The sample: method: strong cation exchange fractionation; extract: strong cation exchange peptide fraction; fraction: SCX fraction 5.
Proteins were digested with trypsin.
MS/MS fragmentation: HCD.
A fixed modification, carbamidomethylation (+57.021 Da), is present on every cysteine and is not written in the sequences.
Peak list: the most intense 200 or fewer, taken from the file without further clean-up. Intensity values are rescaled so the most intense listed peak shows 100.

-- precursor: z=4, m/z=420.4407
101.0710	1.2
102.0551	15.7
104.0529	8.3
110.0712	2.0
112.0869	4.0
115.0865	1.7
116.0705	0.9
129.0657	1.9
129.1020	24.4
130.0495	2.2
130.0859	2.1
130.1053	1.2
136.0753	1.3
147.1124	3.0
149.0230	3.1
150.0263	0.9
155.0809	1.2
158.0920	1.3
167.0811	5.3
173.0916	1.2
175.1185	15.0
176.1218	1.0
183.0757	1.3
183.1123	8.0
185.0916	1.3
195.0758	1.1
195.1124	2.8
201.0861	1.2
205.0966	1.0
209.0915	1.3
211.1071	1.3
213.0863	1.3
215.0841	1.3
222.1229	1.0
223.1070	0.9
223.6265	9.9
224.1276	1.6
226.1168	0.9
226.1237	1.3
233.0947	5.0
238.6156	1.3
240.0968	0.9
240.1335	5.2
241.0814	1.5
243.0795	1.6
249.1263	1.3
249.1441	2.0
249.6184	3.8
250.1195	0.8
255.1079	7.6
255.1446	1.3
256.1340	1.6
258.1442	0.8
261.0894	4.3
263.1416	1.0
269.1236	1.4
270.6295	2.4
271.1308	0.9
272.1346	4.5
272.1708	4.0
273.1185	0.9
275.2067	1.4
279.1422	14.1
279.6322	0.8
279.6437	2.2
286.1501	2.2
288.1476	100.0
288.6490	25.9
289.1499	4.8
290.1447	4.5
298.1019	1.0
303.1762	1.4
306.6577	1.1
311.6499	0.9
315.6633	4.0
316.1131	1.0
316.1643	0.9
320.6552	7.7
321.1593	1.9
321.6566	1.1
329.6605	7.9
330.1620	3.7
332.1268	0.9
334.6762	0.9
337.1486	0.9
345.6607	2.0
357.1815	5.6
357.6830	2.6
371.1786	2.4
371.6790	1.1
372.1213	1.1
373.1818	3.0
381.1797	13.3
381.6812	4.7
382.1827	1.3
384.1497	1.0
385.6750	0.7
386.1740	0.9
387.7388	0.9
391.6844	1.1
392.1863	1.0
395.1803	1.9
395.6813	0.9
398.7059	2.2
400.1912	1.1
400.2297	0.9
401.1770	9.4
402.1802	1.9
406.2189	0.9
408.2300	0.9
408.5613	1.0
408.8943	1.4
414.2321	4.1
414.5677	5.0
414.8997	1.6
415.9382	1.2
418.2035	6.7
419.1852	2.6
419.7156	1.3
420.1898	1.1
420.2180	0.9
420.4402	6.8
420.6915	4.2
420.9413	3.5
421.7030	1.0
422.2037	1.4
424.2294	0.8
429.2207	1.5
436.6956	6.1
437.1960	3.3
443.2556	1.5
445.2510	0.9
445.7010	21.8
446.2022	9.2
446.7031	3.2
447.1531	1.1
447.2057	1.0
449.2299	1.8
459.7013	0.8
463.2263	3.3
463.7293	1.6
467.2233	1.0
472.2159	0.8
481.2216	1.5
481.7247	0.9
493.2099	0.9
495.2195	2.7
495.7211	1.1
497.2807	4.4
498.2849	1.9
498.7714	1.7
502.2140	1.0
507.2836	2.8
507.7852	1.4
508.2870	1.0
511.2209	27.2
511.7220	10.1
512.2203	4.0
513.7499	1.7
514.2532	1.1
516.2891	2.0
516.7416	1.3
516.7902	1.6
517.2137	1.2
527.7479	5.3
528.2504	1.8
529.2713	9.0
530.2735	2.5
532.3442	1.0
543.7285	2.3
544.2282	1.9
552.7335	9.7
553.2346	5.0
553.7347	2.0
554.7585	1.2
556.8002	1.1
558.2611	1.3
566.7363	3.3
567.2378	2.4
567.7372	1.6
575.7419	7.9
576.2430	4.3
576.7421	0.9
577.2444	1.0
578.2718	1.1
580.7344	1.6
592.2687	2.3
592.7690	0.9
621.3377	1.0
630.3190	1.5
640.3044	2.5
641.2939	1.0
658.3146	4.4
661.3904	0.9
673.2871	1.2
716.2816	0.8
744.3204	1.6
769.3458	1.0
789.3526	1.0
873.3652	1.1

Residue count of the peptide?
Peptide length = 13 residues.

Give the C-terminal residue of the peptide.
R, arginine.

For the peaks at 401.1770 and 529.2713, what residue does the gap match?
The two peaks differ by 128.0943; this matches lysine (K), residue mass 128.0950.

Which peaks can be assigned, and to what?
immonium E 102.0551
immonium M 104.0529
immonium R-17 112.0869
y1-17 158.0920
internal EA-28 173.0916
y1 175.1185
y1 13C 176.1218
internal EA-18 183.0757
internal EA 201.0861
y3^2 223.6265
y3^2 13C 224.1276
internal EM-28 233.0947
internal EK-18 240.1335
internal EM-18 243.0795
b2-17 255.1079
b4-18^2 256.1340
internal EK 258.1442
internal EM 261.0894
b2 272.1346
y2-17 273.1185
y4-18^2 279.1422
y4-17^2 279.6322
y4-18^2 13C 279.6437
internal RE 286.1501
y4^2 288.1476
y4^2 13C 288.6490
y4^2 13C2 289.1499
y2 290.1447
internal EAD-18 298.1019
internal EAD 316.1131
b5-18^2 320.6552
b5-18^2 13C 321.1593
b5^2 329.6605
b5^2 13C 330.1620
internal MEA 332.1268
y5-17^2 337.1486
y5^2 345.6607
a3 373.1818
y6^2 381.1797
y6^2 13C 381.6812
y6^2 13C2 382.1827
b3-17 384.1497
b6-18^2 386.1740
y12^4 391.6844
b6^2 395.1803
b6^2 13C 395.6813
b3 401.1770
b3 13C 402.1802
p-18^4 415.9382
p^4 420.4402
p^4 13C 420.6915
p^4 13C2 420.9413
y3-17 429.2207
y7-18^2 436.6956
y7-18^2 13C 437.1960
y7^2 445.7010
y7^2 13C 446.2022
y7^2 13C2 446.7031
internal MEAD 447.1531
y7^2 13C3 447.2057
b7^2 459.7013
internal ADER 472.2159
b8^2 495.2195
b8^2 13C 495.7211
b12^3 502.2140
y8^2 511.2209
y8^2 13C 511.7220
y8^2 13C2 512.2203
b4 529.2713
b4 13C 530.2735
b9-18^2 543.7285
b9-18^2 13C 544.2282
b9^2 552.7335
b9^2 13C 553.2346
b9^2 13C2 553.7347
y4-17 558.2611
y9-18^2 566.7363
y9-18^2 13C 567.2378
y9-18^2 13C2 567.7372
y9^2 575.7419
y9^2 13C 576.2430
y9^2 13C2 576.7421
y9^2 13C3 577.2444
a5 630.3190
b5-18 640.3044
b5 658.3146
y5-17 673.2871
y6-17 744.3204
b6 789.3526
y7-17 873.3652

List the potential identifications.
DREKEMEADERDR (99%)